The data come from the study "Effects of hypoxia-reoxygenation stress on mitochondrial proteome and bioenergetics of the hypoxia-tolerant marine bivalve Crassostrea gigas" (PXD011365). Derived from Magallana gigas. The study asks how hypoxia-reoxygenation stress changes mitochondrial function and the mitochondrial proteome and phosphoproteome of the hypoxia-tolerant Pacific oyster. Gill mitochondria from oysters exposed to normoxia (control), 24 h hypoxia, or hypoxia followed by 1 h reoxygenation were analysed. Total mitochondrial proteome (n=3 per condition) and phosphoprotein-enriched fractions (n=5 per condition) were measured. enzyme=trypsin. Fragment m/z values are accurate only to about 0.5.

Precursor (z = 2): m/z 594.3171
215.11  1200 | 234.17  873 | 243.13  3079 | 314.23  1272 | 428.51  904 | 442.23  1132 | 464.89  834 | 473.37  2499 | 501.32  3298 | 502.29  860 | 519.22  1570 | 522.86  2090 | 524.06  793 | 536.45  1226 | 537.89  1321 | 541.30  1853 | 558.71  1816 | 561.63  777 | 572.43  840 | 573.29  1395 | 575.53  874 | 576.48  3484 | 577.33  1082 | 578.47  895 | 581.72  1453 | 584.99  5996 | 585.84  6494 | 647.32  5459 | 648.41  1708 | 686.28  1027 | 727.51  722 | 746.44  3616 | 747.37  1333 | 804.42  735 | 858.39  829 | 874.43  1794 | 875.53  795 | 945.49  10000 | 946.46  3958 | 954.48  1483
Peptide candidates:
1. IEAQVQDAVSK (high, 99%)
Theoretical neutral mass: 1186.6194 Da | Precursor error: +0.2 ppm | Bonds covered: 7 of 10 | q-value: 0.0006 | Residues whose order the peaks leave open: D7-V9, S10-K11
Explained peaks: 234.17 y2 | 519.22 y5 | 647.32 y6 | 746.44 y7 | 874.43 y8 | 945.49 y9 | 473.37 y9++ | 537.89 y10++ | 243.13 b2 | 314.23 b3 | 442.23 b4 | 541.30 b5 | 954.48 b9 | 215.11 a2 | 584.99 parent-H2O++ | 648.41 y6 13C | 747.37 y7 13C | 875.53 y8 13C | 946.46 y9 13C